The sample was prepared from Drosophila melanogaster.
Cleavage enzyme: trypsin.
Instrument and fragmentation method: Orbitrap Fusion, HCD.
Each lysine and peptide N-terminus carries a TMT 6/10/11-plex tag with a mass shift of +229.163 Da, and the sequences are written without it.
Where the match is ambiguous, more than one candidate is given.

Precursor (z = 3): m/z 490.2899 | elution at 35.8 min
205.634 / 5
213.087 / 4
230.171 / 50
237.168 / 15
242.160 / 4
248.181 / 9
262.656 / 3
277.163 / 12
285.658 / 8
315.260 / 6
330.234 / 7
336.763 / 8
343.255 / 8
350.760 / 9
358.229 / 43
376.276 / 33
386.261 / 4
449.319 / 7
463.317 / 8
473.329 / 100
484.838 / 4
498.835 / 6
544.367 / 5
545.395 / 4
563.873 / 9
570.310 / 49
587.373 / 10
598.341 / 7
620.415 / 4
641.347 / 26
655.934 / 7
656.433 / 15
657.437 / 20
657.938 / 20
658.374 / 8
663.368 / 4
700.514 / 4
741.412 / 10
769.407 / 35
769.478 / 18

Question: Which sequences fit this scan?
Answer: QPDAQLNPK
P(correct): 0.99

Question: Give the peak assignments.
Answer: 376.276 = y1, 473.329 = y2, 237.168 = y2++, 587.373 = y3, 358.229 = b1, 570.310 = b3, 641.347 = b4, 769.407 = b5, 330.234 = a1, 741.412 = a5, 213.087 = int. PD, 230.171 = tag ion